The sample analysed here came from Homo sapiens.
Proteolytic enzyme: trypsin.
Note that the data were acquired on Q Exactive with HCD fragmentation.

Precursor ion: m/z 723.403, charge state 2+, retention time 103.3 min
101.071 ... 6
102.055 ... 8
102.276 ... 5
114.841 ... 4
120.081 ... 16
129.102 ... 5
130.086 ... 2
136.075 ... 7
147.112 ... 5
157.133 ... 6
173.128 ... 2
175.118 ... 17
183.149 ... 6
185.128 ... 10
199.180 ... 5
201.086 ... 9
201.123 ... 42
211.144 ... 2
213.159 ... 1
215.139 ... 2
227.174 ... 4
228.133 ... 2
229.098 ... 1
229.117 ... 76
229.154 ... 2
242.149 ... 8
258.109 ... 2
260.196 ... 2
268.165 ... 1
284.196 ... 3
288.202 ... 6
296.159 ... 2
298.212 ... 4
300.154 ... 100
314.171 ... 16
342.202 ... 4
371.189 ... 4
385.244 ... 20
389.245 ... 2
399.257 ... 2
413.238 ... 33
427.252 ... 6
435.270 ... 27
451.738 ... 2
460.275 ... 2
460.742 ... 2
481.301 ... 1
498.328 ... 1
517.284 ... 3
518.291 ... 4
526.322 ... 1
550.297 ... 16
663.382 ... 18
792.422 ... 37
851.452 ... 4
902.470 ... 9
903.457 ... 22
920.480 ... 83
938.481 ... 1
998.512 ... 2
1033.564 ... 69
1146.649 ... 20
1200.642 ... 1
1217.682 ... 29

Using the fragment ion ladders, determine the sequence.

The precursor, m/z 723.403 with charge state 2+, has neutral mass 1444.791 Da.

Take water plus a proton (19.018) as the start and read the y series from the C-terminus:
y1 175.118: +156.100 = R
y2 288.202: +113.084 = L/I
y3 435.270: +147.068 = F
y4 550.297: +115.027 = D
y5 663.382: +113.085 = L/I
y6 792.422: +129.040 = E
y7 920.480: +128.058 = Q
y8 1033.564: +113.084 = L/I
y9 1146.649: +113.085 = L/I
y10 1217.682: +71.033 = A
From the last y ion up to MH+: 228.12 = a gap, perhaps D + L/I, or E + V

Here is the b series, read from the N-terminus and starting from a proton (1.007):
b2 229.117: +228.110 = a gap, perhaps D + L/I, or E + V, or M + P
b3 300.154: +71.037 = A
b4 413.238: +113.084 = L/I
b5 526.322: +113.084 = L/I

Combined: <228.110>ALLQELDFLR. These steps give only the mass of each gap. Any L could be I.

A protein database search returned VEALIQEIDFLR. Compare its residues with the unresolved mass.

VE accounts for the 228.110 gap (calc. 228.111).
The whole peptide comes to 1444.793 Da, against 1444.791 measured.

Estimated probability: 0.99
Peak assignments: imm. Q (101.071), imm. E (102.055), imm. F (120.081), internal-AL-CO (157.133), y1 (175.118), internal-AL (185.128), internal-LI-CO (199.180), internal-EA (201.086), a2 (201.123), internal-LI (227.174), b2 (229.117), internal-IQ (242.149), internal-QE (258.109), y2 (288.202), internal-EAL-H2O (296.159), internal-ALI (298.212), b3 (300.154), internal-EAL (314.171), internal-IQE (371.189), a4 (385.244), b4 (413.238), internal-EALI (427.252), y3 (435.270), y7-H2O++ (451.738), y7++ (460.742), a5 (498.328), y8++ (517.284), b5 (526.322), y4 (550.297), y5 (663.382), y6 (792.422), y7-H2O (902.470), y7-NH3 (903.457), y7 (920.480), y8 (1033.564), y9 (1146.649), y10 (1217.682)